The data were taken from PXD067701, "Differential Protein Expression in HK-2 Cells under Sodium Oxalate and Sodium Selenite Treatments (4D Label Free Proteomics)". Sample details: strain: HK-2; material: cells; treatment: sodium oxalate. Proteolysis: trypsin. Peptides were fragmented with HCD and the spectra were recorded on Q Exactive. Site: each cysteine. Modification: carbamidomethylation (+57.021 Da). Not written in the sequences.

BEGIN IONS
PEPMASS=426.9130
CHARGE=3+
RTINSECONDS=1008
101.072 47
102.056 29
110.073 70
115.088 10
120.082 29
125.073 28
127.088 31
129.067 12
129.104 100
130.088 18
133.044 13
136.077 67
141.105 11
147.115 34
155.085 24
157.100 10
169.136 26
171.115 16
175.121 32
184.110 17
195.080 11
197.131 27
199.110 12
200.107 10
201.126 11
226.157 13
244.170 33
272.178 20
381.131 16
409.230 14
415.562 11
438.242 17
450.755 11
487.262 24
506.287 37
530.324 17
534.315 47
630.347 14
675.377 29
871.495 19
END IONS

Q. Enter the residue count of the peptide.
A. 11 amino acid residues.

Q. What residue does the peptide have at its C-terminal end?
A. Lysine, i.e. K.

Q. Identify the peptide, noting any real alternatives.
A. NPPVIQEEKPK
Conf.: very high, 99%

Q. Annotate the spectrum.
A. 129.104 y1-H2O; 101.072 imm. Q; 534.315 y9 2+; 147.115 y1; 244.170 y2; 102.056 imm. E; 871.495 y7; 130.088 y1-NH3; 184.110 a2; 630.347 y5; 226.157 y2-H2O; 195.080 b2-NH3

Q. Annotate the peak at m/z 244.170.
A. mz=244.170; ion=y2; description=the last 2 residues (PK), charge 1+